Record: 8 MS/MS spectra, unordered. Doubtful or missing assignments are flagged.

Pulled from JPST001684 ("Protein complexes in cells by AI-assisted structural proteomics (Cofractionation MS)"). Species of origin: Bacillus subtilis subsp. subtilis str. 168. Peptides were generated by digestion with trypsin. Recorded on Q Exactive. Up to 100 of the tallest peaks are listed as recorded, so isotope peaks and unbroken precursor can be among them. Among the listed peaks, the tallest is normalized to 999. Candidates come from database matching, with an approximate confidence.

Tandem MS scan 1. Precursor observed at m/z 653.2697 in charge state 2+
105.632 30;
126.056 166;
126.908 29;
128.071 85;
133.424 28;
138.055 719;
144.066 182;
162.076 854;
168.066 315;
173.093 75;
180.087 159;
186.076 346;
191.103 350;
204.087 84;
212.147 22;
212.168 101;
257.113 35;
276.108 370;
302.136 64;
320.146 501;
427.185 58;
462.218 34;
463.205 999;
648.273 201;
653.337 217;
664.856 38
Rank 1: no reliable match

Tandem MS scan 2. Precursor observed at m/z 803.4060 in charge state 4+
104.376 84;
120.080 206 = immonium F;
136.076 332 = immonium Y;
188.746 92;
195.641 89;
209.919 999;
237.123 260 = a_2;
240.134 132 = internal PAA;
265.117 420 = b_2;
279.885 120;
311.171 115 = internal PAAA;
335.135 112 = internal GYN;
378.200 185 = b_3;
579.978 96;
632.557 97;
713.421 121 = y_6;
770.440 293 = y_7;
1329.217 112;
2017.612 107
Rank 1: TYIVSQFEDAGVGYNMPAAAILEGPLDIQK
Match confidence: tentative

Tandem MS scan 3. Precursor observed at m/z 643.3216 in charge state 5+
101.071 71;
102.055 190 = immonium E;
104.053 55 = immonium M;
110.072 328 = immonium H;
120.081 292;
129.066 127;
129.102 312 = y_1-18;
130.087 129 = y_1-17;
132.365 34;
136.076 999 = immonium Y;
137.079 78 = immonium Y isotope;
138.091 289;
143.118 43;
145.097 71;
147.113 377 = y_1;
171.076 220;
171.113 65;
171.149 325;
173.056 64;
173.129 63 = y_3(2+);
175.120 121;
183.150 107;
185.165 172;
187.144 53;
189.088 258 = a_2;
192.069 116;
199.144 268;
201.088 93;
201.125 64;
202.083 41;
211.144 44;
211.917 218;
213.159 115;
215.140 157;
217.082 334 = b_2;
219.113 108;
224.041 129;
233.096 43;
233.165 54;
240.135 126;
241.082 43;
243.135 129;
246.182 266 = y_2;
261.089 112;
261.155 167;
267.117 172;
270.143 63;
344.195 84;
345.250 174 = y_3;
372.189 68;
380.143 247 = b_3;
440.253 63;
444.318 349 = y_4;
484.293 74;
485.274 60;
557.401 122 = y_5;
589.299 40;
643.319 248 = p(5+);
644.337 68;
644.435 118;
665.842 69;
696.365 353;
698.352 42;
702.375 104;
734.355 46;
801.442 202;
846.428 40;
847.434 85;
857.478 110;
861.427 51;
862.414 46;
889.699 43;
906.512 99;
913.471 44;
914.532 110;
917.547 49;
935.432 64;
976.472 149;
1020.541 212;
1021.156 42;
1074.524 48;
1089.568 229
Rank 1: TDYMEPVTHTESGTAHIVLAEGDNSIVVVK
Match confidence: tentative

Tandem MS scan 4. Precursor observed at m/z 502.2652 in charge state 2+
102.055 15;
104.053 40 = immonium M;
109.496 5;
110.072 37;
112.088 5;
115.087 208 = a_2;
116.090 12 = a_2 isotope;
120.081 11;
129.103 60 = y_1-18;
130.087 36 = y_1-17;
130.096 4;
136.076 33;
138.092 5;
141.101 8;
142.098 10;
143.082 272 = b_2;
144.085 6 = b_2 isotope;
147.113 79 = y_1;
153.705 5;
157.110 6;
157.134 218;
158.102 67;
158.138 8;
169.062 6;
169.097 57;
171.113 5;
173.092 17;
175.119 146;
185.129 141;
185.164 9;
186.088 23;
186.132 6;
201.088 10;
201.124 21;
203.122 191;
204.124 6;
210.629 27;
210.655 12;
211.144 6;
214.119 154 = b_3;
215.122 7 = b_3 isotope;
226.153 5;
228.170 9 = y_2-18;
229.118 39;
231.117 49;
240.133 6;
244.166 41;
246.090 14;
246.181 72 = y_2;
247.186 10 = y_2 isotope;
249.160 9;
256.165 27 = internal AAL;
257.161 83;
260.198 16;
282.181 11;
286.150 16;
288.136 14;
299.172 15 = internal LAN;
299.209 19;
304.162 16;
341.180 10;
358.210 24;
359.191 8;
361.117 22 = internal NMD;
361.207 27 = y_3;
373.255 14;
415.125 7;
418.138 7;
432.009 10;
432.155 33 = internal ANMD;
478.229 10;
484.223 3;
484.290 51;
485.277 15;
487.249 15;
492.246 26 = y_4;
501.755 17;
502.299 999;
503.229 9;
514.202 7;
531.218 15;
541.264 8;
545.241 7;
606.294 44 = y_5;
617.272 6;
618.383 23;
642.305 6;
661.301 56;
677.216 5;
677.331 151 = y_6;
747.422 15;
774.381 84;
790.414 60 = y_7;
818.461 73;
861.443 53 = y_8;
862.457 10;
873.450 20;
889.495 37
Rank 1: AAALANMDVK
Match confidence: confident
PTMs: none
Elemental formula: C42H74N12O14S
Precursor error: -1.0 ppm
Matched intensity: 32%
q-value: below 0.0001
Protein: Aspartate ammonia-lyase (ansB, P26899)
Position in protein: 58-67

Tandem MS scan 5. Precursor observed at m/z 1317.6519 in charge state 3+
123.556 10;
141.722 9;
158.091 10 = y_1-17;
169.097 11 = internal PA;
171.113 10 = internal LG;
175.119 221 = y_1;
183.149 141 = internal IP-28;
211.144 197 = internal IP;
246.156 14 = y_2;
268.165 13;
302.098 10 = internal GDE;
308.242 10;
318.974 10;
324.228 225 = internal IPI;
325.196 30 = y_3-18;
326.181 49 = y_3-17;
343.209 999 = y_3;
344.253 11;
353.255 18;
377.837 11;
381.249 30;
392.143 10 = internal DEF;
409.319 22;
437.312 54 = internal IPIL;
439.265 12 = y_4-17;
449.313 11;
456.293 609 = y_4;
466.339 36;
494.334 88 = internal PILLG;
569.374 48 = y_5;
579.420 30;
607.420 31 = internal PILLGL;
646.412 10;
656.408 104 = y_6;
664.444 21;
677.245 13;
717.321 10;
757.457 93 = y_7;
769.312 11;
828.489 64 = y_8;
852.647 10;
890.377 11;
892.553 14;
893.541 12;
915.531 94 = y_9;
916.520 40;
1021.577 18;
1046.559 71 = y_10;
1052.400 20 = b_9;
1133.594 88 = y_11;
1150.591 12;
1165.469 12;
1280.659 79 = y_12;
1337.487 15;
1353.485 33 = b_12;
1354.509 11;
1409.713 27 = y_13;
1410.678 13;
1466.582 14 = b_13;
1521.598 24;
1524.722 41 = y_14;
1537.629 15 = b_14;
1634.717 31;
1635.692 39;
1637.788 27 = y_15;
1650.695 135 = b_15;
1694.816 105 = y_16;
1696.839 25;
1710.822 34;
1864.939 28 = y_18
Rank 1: WVGM[+15.9949]C[+71.0371]GEMAGDEIAIPILLGLGLDEFSMSATSILPAR
Match confidence: tentative
Lower-ranked matches: WVGMC[+71.0371]GEM[+15.9949]AGDEIAIPILLGLGLDEFSMSATSILPAR - tentative
Protein: Phosphoenolpyruvate-protein phosphotransferase (ptsI, P08838)
Position in protein: 498-534

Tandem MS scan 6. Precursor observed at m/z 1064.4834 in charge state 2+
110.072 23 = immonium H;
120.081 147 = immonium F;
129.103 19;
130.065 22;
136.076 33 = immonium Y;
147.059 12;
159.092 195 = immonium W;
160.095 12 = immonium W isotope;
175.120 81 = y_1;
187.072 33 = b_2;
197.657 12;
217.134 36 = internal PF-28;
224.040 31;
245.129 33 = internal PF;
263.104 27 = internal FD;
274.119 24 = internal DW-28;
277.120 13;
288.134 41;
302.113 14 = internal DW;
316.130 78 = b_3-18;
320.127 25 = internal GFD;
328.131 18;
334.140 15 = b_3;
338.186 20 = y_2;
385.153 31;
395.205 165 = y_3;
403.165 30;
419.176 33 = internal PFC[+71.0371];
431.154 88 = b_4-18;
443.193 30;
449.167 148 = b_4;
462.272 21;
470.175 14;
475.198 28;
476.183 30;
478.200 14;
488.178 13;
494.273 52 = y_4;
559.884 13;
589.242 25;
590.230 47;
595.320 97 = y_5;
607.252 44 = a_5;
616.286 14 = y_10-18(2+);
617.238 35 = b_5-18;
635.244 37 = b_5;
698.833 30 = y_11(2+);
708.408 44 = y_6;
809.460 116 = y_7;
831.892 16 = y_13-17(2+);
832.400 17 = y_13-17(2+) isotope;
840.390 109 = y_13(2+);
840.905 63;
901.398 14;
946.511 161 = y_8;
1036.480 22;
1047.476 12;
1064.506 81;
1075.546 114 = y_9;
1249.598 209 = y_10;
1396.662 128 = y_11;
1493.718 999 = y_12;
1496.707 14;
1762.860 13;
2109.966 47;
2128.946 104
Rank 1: EGFDWPFC[+71.0371]EHTLTVGYR
Match confidence: fairly confident
Protein: Putative ATP-dependent helicase YeeB (yeeB, O34469)
Position in protein: 341-357

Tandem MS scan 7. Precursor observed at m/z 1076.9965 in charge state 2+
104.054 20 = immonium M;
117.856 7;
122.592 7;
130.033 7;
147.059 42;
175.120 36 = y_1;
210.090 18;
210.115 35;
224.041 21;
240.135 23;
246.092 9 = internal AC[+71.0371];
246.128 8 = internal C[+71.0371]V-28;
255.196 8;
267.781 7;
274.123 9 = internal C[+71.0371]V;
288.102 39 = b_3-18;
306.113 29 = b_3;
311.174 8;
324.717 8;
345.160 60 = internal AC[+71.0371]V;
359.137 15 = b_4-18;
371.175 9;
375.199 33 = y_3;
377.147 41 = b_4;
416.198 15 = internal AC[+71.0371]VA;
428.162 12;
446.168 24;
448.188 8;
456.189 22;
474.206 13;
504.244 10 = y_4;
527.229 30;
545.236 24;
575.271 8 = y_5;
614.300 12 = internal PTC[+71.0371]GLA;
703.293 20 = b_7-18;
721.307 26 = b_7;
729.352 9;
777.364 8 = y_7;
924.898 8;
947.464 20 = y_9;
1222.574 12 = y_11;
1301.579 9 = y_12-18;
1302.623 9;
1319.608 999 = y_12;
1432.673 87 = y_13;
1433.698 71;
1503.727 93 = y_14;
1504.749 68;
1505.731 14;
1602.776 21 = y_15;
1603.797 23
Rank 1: SSMAC[+71.0371]VALPTC[+71.0371]GLAMAEAER
Match confidence: fairly confident
Protein: Sulfite reductase [NADPH] hemoprotein beta-component (cysI, O32213)
Position in protein: 432-451

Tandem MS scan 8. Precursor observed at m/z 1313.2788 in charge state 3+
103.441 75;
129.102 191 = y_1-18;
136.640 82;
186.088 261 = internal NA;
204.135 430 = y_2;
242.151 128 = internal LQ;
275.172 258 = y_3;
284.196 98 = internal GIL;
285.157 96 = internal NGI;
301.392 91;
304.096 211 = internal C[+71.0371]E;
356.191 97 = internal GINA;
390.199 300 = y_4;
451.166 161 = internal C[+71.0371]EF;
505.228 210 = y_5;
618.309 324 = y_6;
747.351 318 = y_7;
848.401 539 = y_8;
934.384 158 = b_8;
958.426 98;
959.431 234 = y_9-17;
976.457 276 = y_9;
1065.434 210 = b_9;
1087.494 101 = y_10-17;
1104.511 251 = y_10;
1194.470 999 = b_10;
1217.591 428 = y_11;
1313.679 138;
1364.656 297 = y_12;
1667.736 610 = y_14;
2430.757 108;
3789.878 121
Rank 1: MYGLSC[+71.0371]HAMEPNNGINAGILLC[+71.0371]EFLQQTELDDAGK
Match confidence: fairly confident
Protein: Putative dipeptidase YtjP (ytjP, O34944)
Position in protein: 262-296